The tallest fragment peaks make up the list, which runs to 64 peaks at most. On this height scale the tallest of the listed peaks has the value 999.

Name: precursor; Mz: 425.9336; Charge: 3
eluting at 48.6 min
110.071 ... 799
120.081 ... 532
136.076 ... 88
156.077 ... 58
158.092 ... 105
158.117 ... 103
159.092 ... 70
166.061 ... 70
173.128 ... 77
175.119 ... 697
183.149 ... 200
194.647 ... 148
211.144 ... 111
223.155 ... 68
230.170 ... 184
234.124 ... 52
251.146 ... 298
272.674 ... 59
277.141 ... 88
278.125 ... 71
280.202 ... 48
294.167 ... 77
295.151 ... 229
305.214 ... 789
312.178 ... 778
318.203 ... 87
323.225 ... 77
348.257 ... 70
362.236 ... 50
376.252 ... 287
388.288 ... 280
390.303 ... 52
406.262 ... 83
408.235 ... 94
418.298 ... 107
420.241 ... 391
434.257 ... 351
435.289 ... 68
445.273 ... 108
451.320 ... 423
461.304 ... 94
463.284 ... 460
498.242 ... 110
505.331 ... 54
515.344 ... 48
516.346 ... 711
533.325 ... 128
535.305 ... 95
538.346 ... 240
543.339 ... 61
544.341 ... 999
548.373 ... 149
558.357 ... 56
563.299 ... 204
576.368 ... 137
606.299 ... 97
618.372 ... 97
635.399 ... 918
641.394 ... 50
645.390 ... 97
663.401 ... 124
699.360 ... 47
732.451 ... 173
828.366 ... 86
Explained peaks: 305.214 -> intact tag | 318.203 -> y3^2+ | 348.257 -> a1 | 376.252 -> b1 | 451.320 -> y1 | 516.346 -> a3 | 538.346 -> y2 | 544.341 -> b3 | 618.372 -> y3-NH3 | 635.399 -> y3 | 641.394 -> b4 | 732.451 -> y4
Candidates, best first:
- [TMTpro]-APAPPSK[TMTpro]: fairly confident
Modified residues: a TMTpro tag on the N-terminus and a TMTpro tag on K7
Molecular formula: C46[13C]14H100N10[15N]4O15
Mass error: -4.2 ppm
Matched intensity: 36%
Bond coverage: 5 of 6
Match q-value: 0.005
Order taken from the database: P2-A3

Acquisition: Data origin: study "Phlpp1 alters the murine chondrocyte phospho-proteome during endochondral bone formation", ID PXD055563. Species of origin: Mus musculus. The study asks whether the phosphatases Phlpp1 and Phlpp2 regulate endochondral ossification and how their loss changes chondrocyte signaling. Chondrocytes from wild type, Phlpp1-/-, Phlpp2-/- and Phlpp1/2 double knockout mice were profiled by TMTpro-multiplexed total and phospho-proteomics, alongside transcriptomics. Sample conditions: material: chondrocytes; extract: total protein (unenriched); fraction: 04. Digestion: trypsin. MS/MS acquired on Orbitrap Fusion Lumos.